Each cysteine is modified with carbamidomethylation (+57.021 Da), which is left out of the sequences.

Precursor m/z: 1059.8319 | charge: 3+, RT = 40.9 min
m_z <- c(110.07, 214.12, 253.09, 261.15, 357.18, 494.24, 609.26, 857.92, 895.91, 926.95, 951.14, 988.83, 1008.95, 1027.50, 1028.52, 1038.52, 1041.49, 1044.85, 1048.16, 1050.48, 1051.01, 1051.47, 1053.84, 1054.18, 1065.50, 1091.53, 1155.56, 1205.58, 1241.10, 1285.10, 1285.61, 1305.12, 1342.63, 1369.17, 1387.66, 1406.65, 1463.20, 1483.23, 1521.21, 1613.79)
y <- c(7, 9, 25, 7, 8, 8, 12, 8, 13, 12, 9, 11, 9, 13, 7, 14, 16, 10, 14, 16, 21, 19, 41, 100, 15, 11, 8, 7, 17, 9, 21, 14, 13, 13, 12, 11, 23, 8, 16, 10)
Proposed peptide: HDLQDCVEVSRPEGPAPELPSSLCGWNK (prob. 90%)
Mods: only the fixed ones; Theoretical neutral mass: 3176.4655 Da; Precursor mass error: +2.6 ppm; Explained intensity: 35%
Peak assignments: 110.07 = Imm-H, 253.09 = b2+, 261.15 = y2+, 357.18 = internal-DLQ, 494.24 = b4+, 609.26 = b5+, 895.91 = b16++, 1008.95 = b18++, 1041.49 = y19++, 1065.50 = b19++, 1155.56 = y21++, 1285.10 = y23++, 1285.61 = y23++ isotope, 1342.63 = y24++, 1387.66 = y12+, 1406.65 = y25++, 1463.20 = y26++

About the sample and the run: Recorded for this sample: run type: standard. The data were collected using HCD fragmentation. The sample consists of synthetic peptides.